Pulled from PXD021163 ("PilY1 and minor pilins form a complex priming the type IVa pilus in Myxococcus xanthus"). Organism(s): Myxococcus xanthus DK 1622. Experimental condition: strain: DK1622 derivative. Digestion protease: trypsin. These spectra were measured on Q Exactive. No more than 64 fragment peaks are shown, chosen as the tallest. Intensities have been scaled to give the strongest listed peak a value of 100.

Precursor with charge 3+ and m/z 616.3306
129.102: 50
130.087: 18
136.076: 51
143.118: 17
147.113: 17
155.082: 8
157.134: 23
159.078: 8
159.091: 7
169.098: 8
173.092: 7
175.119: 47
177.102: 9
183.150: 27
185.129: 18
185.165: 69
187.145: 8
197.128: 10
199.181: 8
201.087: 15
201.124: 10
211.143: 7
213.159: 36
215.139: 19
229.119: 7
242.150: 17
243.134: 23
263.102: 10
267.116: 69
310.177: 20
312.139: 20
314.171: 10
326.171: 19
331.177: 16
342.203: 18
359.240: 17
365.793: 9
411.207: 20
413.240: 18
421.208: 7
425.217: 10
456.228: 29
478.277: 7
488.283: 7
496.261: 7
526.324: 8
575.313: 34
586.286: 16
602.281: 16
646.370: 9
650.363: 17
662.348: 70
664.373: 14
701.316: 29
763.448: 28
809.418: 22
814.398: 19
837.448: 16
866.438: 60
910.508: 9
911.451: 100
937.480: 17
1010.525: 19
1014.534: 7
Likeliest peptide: IGAVHSVVFAGFSSEALR
Confidence in the match: 0.99
Calculated monoisotopic mass: 1845.9737 Da; Cleavages seen: 12 of 17; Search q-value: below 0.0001; From protein: Acetyl-coenzyme A synthetase (acsA, Q1D030); Position in protein: 156-173; Protein's organism: Myxococcus xanthus
What each peak is: 143.118 a2+; 175.119 y1+; 242.150 b3+; 314.171 int. EAL; 359.240 y3+; 478.277 b5+; 488.283 y4+; 575.313 y5+; 646.370 b7-H2O+; 662.348 y6+; 664.373 b7+; 763.448 b8+; 809.418 y7+; 866.438 y8+; 910.508 b9+; 937.480 y9+